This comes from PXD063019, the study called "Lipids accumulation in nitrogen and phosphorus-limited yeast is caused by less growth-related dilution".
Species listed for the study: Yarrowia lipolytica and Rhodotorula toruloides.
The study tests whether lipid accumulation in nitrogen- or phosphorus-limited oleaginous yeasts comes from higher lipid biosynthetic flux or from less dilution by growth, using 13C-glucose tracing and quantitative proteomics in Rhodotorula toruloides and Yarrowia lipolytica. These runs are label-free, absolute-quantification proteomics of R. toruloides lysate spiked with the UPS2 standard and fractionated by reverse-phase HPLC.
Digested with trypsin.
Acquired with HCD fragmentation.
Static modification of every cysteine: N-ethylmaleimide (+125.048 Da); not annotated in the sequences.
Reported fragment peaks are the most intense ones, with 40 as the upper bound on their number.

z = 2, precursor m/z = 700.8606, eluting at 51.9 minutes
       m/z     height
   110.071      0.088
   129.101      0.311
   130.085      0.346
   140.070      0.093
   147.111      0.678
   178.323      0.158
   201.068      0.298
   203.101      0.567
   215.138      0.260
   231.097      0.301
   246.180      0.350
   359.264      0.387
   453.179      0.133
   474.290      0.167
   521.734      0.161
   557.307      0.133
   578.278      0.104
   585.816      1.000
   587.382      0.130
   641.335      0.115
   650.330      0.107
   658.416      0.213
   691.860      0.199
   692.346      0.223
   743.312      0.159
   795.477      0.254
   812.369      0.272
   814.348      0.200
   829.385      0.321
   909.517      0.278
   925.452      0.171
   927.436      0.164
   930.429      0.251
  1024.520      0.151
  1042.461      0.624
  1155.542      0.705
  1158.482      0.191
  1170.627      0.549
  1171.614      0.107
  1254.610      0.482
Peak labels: [(147.111, "y1 +K"), (246.180, "y2 +V"), (359.264, "y3 +L"), (474.290, "y4 +D"), (587.382, "y5 +I"), (658.416, "y6 +A"), (795.477, "y7 +H"), (909.517, "y8 +N"), (557.307, "y10^2+ +GF"), (1170.627, "y11 +G"), (585.816, "y11^2+"), (650.330, "y12^2+ +E"), (231.097, "b2 +TE"), (743.312, "b7"), (814.348, "b8 +A"), (927.436, "b9 +I"), (1042.461, "b10 +D"), (521.734, "b10^2+"), (1155.542, "b11 +L"), (578.278, "b11^2+"), (1254.610, "b12 +V"), (129.101, "y1-H2O"), (130.085, "y1-NH3"), (641.335, "y12-H2O^2+"), (203.101, "a2"), (691.860, "p-H2O^2+"), (692.346, "p-NH3^2+"), (110.071, "imm. H")]
Possible sequences:
- TEGGFNHAIDLVK [0.99]
PTMs: none; Formula: C62H97N17O20; Mass error: -2.1 ppm; Backbone bonds with an ion: 11 of 12; Neutral mass: 1399.707 Da